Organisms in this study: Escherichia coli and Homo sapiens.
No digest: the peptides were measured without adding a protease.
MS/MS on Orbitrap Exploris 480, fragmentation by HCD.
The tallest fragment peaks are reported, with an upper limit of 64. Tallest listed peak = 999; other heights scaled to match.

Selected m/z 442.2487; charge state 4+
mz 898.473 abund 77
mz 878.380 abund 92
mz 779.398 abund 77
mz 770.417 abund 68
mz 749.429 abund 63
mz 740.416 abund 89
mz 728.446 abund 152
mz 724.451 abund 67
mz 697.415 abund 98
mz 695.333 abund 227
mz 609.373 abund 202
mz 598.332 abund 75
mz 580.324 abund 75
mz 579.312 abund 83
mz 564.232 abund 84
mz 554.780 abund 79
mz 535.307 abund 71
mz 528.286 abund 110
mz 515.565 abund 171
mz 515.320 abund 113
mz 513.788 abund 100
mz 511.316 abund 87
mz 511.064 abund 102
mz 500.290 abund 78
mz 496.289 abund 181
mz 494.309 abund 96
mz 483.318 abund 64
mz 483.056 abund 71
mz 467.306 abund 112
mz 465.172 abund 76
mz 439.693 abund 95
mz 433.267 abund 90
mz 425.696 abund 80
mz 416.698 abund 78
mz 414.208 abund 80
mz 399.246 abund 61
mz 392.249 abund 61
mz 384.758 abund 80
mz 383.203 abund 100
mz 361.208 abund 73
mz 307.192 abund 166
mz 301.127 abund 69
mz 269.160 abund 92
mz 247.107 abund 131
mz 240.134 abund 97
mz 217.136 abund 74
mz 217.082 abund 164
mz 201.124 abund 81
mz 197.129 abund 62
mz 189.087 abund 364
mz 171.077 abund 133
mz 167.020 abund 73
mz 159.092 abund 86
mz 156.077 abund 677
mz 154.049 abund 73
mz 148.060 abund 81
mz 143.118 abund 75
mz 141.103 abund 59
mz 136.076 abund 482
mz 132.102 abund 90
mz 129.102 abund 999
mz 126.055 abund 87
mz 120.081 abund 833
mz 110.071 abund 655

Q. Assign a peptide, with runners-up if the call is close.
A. RKNELEQKMLLNLH (0.99)

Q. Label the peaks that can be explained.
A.
156.077: y1
110.071: imm. H
609.373: y5
496.289: y4
528.286: b4
513.788: b8++
383.203: y3
240.134: y4-NH3++
269.160: y2
740.416: y6
579.312: b9++
898.473: b7
770.417: b6
399.246: b3

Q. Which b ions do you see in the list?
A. b3, b4, b6, b7, b8 and b9.

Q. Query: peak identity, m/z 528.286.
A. The ion observed at m/z 528.286 is b4. It represents the first 4 residues (RKNE), charge 1+.